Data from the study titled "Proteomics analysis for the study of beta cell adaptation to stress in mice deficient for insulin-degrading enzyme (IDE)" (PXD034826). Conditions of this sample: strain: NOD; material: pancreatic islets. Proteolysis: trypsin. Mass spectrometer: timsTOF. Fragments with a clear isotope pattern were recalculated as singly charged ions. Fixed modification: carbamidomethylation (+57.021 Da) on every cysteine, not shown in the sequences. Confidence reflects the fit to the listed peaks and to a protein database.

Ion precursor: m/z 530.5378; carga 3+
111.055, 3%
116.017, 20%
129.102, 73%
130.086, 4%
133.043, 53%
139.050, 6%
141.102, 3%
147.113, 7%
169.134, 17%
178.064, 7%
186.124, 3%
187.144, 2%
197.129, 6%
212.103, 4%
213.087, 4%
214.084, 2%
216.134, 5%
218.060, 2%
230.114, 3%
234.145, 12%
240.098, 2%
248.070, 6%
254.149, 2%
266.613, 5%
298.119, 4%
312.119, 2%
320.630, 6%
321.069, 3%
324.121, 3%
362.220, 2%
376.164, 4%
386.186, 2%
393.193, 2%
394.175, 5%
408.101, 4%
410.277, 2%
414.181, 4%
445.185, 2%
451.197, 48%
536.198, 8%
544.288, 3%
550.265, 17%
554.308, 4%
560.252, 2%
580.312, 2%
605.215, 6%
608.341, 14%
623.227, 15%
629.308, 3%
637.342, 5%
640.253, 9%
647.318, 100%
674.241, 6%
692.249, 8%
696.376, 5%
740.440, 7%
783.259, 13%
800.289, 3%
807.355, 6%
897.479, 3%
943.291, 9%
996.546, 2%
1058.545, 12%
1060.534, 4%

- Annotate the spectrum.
  147.113 y1; 234.145 y2; 394.175 y3; 451.197 y4; 550.265 y5; 647.318 y6; 807.355 y7; 216.134 b2; 376.164 b3; 536.198 b4; 623.227 b5; 312.119 b5++; 783.259 b6; 943.291 b7; 129.102 y1-H2O; 130.086 y1-NH3; 629.308 y6-H2O; 605.215 b5-H2O; 169.134 int PV-CO; 197.129 int PV; 218.060 int GC; 248.070 int SC; 254.149 int PVG; 321.069 int CC; 408.101 int SCC; 414.181 int CPVG; 133.043 immonium C(cam)

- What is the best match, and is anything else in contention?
  KSCCSCCPVGCSK
Match probability: 0.99

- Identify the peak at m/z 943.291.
  m/z 943.291, ion b7, the first 7 residues (KSCCSCC), charge 1+.

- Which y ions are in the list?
  y1, y2, y3, y4, y5, y6 and y7.

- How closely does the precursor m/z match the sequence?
  Error -0.6 ppm vs. calculated m/z 530.5381.

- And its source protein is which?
  Metallothionein-1 (Mt1, P02802), residues 31 to 43.